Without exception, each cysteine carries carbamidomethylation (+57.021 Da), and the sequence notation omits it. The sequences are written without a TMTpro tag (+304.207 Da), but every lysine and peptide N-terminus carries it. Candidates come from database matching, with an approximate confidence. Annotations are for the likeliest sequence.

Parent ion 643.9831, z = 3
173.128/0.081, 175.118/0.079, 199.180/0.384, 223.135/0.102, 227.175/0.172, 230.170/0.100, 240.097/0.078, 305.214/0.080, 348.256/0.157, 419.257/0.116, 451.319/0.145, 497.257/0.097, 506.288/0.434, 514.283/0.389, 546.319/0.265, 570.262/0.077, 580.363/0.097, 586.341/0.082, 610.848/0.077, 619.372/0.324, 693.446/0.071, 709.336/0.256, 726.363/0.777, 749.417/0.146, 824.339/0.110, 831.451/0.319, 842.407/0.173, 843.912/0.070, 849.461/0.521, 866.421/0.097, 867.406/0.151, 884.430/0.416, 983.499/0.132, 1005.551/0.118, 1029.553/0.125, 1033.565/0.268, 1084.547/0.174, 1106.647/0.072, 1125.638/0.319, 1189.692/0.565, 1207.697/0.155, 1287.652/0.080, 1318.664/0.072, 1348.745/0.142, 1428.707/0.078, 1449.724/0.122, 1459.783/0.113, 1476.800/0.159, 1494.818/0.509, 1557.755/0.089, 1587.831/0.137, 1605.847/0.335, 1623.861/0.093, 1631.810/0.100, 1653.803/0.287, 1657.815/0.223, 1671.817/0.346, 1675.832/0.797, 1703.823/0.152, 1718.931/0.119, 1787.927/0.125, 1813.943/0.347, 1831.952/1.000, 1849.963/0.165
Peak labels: y1 at 175.12 | y4++ at 223.14 | y7 at 824.34 | b1 at 419.26 | b2 at 506.29 | b3 at 619.37 | b5 at 849.46 | b7 at 1005.55 | y5-H3PO4 at 514.28 | y7-H3PO4 at 726.36 | y9-H3PO4 at 884.43 | y10-H3PO4 at 983.50 | y11-H3PO4 at 1084.55 | b5-H2O at 831.45 | tag ion at 305.21
Rank 1: NSLETVGTPDS[Phospho]GRGR [99%]
Molecular formula: C69[13C]7H130N23[15N]2O31P; Monoisotopic mass: 1928.9278 Da; Precursor mass error: -0.2 ppm; Intensity explained: 29%; Species: Rattus norvegicus

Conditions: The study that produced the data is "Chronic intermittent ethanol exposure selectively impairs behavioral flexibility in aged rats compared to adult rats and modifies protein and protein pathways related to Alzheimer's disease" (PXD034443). This sample is of Rattus norvegicus origin. Sample details: material: hippocampus; time: aged (70 weeks old at start); extract: phosphopeptide enrichment; tmt mix: ethanol gavage and water gavage rats; fraction: 5. Proteins were digested with trypsin. Data acquired on Q Exactive HF.